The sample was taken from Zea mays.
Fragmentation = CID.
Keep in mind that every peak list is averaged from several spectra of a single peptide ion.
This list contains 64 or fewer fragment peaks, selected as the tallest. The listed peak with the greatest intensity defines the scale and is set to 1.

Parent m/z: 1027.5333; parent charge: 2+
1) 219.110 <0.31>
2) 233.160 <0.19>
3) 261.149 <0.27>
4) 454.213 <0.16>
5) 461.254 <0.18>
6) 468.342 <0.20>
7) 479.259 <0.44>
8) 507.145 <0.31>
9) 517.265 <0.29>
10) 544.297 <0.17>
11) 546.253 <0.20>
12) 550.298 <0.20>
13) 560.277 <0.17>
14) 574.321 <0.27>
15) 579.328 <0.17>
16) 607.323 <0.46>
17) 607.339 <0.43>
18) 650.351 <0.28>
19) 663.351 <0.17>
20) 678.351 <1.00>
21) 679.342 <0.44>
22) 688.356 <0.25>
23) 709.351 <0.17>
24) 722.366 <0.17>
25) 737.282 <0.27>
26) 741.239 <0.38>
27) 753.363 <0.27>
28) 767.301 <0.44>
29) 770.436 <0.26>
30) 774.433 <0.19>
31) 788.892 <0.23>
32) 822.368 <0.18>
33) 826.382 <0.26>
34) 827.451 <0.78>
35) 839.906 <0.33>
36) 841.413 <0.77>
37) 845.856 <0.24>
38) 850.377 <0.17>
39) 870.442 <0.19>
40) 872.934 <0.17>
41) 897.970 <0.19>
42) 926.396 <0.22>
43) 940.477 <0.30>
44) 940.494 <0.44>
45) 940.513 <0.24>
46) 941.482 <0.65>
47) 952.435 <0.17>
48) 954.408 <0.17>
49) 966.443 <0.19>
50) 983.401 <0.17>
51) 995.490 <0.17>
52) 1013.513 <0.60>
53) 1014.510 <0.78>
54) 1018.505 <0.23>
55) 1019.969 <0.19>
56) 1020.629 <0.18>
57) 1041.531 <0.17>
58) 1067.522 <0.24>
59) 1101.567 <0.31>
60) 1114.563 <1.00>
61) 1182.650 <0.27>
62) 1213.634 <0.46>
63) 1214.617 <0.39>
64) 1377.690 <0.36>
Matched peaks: 574.32 y5; 770.44 y7; 827.45 y8; 1013.51 y10; 1114.56 y11; 1213.63 y12; 219.11 b2; 479.26 b4; 607.32 b5; 678.35 b6; 841.41 b7; 940.49 b8; 1041.53 b9; 995.49 y10-H2O; 461.25 b4-H2O; 579.33 a5; 650.35 a6; 1018.51 p-H2O(2+); 1214.62 y12 iso1
Proposed sequence: AFFIQAYVTGEGPVENLAK, probability 99%
Molecular formula: C96H144N22O28 | Residues whose order the peaks leave open: A1-F2, F3-I4, G10-E11, P13-V14, E15-K19